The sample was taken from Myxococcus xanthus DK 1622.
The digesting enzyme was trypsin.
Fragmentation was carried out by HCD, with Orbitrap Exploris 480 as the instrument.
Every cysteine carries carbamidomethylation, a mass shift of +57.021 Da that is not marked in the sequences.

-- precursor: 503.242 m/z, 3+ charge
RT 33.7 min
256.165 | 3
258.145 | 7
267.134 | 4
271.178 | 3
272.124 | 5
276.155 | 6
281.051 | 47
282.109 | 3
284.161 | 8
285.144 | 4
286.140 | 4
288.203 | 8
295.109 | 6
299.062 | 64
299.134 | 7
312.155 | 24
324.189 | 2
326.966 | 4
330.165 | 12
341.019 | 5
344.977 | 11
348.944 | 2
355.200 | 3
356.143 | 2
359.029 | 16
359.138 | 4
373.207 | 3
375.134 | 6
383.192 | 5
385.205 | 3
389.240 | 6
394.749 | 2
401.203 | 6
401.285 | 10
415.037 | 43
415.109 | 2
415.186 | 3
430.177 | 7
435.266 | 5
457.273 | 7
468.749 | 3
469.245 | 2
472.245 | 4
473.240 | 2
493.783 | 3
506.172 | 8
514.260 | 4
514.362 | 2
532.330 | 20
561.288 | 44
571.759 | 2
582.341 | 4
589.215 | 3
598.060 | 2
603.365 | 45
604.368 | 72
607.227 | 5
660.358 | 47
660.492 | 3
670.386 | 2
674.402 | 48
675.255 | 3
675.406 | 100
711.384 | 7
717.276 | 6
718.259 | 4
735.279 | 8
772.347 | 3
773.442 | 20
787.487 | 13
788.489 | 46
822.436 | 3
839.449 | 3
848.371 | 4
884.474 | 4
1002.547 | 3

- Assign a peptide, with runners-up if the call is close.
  {"AGDMMTQIVGDLEK": 0.99}

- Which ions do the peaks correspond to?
  258.15 (y2-H2O), 276.16 (y2), 375.13 (b4), 389.24 (y3), 506.17 (b5), 561.29 (y5), 589.22 (b6-H2O), 607.23 (b6), 660.36 (y6), 717.28 (b7-H2O), 718.26 (b7-NH3), 735.28 (b7), 773.44 (y7), 848.37 (b8), 884.47 (y8-NH3), 1002.55 (y9)